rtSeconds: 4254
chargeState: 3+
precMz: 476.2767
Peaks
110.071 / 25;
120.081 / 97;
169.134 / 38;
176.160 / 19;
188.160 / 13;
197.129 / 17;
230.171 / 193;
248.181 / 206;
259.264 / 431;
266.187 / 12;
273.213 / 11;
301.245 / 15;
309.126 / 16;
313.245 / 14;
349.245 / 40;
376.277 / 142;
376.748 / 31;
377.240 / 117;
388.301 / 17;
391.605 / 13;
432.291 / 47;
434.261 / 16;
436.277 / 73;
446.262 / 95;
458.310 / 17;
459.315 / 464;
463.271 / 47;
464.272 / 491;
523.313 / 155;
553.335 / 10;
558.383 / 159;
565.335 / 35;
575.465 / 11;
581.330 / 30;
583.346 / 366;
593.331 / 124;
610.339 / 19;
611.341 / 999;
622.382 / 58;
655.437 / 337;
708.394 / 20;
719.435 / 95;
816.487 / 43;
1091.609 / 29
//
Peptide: [TMT6plex]-FSFPPVM[Oxidation]K[TMT6plex], almost certain
Chemical formula: C63[13C]8H109N11[15N]2O15S
Mass error: -0.9 ppm
Cleavages seen: 7 of 7
Source protein: FMN-dependent NADH:quinone oxidoreductase 2 (azoR2, O32224)
Measured neutral mass: 1425.808 Da
Termini: one end was not made by the enzyme
Ions assigned:
mz,ion
120.081,Imm-F
169.134,int. PV-CO
197.129,int. PV
230.171,whole tag
349.245,a_1
376.277,y_1
377.240,b_1
436.277,a_2
446.262,b_2-H2O
459.315,y_2-CH4SO
464.272,b_2
523.313,y_2
558.383,y_3-CH4SO
583.346,a_3
593.331,b_3-H2O
611.341,b_3
622.382,y_3
655.437,y_4-CH4SO
708.394,b_4
719.435,y_4
816.487,y_5

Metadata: Sample from Bacillus subtilis PY79. The sample: strain: PY79; material: mature spores; extract: high pH reversed-phase peptide fraction; fraction: 8. Enzyme: trypsin. MS instrument: Orbitrap Fusion.